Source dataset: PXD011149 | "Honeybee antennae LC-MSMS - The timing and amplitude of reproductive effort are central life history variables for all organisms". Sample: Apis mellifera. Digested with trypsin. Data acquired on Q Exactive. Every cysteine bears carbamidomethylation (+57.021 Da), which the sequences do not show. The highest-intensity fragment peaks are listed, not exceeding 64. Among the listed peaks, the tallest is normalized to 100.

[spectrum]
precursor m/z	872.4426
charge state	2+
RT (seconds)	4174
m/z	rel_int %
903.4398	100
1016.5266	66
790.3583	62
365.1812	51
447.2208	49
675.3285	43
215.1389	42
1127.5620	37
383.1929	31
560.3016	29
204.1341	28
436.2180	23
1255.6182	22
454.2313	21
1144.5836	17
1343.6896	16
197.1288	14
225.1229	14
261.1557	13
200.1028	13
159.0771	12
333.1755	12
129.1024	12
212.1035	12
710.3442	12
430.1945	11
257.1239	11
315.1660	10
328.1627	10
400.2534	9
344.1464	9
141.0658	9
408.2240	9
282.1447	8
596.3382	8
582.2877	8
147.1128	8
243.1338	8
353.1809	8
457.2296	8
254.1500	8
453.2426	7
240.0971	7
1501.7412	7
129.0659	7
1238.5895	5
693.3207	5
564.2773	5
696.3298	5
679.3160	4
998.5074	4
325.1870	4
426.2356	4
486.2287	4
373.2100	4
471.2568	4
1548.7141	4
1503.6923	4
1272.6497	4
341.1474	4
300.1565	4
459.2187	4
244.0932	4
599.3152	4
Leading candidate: EIGTAQQIIDDINEGK
How sure: confident
Precursor error: +1.1 ppm; Protein: OBP17 (Obp17, A0A7M6UUL3); Position in protein: 36-51; Precursor neutral mass: 1742.871 Da; Order not shown by the fragments: E1-I2
What each peak is:
ion	m/z
y1-H2O	129.1024
internal GT-H2O	141.0658
y1	147.1128
internal GT	159.0771
internal AQ	200.1028
y2	204.1341
a2	215.1389
b2-H2O	225.1229
b2	243.1338
internal NE	244.0932
internal QQ	257.1239
b3-H2O	282.1447
b3	300.1565
y3-H2O	315.1660
internal AQQ	328.1627
y3	333.1755
internal IDD	344.1464
b4-H2O	383.1929
y4-NH3	430.1945
y4	447.2208
b5-H2O	454.2313
internal IIDD	457.2296
y5	560.3016
y10-NH3^2+	564.2773
b6-H2O	582.2877
y6	675.3285
b7-H2O	710.3442
y7	790.3583
y8	903.4398
y9-H2O	998.5074
y9	1016.5266
y10-NH3	1127.5620
y10	1144.5836
y11-NH3	1255.6182
y11	1272.6497
y12	1343.6896
y14	1501.7412